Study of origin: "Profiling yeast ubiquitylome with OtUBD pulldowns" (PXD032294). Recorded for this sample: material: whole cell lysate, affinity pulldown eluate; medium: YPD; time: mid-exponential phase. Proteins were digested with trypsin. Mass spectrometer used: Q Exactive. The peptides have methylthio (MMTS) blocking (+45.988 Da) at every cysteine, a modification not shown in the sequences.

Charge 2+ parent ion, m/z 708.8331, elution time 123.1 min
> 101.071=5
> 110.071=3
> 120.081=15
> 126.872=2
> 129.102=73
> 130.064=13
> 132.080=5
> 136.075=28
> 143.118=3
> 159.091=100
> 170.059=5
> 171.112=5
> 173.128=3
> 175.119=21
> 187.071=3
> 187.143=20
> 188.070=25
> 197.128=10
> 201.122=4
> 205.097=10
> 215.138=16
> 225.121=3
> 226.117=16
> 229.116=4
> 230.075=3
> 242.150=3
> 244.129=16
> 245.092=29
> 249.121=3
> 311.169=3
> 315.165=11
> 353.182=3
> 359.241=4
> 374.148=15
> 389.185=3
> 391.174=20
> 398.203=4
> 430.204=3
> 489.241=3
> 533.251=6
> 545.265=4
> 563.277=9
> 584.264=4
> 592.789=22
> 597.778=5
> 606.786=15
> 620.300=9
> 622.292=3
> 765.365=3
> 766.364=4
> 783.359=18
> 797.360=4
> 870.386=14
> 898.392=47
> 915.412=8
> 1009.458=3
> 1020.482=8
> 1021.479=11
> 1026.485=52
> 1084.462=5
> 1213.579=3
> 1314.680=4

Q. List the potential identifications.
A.
  KGETFGYDKWW (confidence 99%)

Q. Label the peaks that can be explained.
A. 205.097: y1 | 391.174: y2 | 797.360: y5 | 315.165: b3 | 563.277: b5 | 620.300: b6 | 783.359: b7 | 898.392: b8 | 1026.485: b9 | 606.786: b10++ | 398.203: b4-H2O | 545.265: b5-H2O | 1009.458: b9-NH3 | 597.778: b10-H2O++ | 187.071: internal GE | 244.129: internal DK | 249.121: internal TF | 430.204: internal DKW | 120.081: imm(F) | 136.075: imm(Y) | 159.091: imm(W)

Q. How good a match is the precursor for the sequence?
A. The computed m/z is 708.8328; the error is therefore +0.5 ppm.

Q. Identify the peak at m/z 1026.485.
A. The ion observed at m/z 1026.485 is b9. It represents the first 9 residues (KGETFGYDK), charge 1+.

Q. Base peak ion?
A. The peak at m/z 159.091 belongs to imm(W), i.e. the immonium ion of tryptophan.

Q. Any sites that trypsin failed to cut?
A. 2 missed, following K1 and K9.